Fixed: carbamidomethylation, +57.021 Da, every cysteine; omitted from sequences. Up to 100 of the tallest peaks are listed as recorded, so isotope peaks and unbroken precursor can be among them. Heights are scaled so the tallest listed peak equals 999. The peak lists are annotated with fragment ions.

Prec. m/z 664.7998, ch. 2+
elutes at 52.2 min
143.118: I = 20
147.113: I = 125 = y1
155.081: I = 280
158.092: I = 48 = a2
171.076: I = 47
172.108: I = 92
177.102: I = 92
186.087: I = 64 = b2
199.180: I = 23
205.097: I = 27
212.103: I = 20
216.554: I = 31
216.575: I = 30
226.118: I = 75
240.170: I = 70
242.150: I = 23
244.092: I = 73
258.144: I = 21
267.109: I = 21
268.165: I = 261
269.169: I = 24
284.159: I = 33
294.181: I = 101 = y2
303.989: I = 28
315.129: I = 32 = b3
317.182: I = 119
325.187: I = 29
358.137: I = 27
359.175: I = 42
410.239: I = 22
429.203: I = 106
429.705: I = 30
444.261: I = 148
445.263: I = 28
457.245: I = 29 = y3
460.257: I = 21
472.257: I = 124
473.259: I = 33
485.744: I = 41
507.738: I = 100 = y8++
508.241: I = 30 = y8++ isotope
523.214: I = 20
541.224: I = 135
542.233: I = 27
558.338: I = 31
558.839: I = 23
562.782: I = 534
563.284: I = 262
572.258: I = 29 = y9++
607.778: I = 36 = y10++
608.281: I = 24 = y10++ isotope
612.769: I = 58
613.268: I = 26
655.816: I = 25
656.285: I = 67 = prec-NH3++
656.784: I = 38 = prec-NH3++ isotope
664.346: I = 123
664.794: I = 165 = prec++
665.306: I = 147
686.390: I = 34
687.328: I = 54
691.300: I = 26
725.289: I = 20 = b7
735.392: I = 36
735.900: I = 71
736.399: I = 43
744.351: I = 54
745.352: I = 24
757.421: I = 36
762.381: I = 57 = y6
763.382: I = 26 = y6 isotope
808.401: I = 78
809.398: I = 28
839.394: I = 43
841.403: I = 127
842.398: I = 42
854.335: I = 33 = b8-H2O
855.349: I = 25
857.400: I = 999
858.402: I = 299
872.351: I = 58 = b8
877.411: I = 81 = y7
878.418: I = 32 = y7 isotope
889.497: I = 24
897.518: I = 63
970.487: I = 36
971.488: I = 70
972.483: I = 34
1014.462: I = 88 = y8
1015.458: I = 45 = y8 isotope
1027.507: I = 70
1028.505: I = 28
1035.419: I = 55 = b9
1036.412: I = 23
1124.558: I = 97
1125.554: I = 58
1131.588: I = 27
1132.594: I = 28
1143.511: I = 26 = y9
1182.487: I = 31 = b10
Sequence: NAEHDGTFYFK
Confidence: almost certain
Modifications: none | Matched intensity: 19% | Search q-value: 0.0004 | From protein: Kininogen-2 (KNG2, P01045) | Position in protein: 287-297 | Species: Bos taurus | Specificity: one end was not made by the enzyme | Residues whose order the peaks leave open: G6-T7

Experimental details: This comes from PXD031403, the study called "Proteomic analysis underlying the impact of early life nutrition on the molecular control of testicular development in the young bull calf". Source organism: Bos taurus. The sample: material: testes parenchyma. The sample was digested using trypsin. Fragmentation: HCD; instrument: Q Exactive.